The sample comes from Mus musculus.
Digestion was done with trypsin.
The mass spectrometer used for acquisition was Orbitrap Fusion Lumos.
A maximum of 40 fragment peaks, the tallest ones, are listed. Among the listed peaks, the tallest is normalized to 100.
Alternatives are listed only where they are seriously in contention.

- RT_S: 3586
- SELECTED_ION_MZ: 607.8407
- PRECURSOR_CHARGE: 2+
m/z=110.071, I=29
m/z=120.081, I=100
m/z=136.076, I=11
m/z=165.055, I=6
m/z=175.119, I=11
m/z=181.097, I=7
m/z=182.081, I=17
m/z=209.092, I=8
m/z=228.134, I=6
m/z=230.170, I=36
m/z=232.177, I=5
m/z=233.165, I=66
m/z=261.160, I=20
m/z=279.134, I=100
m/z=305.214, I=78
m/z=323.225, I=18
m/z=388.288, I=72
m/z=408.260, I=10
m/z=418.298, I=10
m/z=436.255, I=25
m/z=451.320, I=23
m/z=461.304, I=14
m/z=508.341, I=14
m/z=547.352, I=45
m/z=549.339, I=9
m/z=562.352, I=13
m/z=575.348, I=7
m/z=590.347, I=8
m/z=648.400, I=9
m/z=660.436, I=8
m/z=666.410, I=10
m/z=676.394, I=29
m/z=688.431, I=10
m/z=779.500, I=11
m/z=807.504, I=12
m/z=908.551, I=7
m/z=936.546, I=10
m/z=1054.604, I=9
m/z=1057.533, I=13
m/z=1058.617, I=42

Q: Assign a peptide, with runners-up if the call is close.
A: FLNK[+304.2071]EPY (fairly confident)

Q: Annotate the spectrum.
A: 182.081 [y1], 279.134 [y2], 261.160 [b2], 807.504 [b4], 936.546 [b5], 233.165 [a2], 908.551 [a5], 660.436 [internal LNK[+304.2071]], 676.394 [internal NK[+304.2071]E], 120.081 [immonium F], 136.076 [immonium Y], 305.214 [tag ion]

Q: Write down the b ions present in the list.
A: b2, b4 and b5.

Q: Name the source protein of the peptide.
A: Lysosomal protective protein (Ctsa, P16675), residues 468 to 474.

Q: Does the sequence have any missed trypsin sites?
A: 1 missed: after K4.

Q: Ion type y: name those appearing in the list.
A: y1 and y2.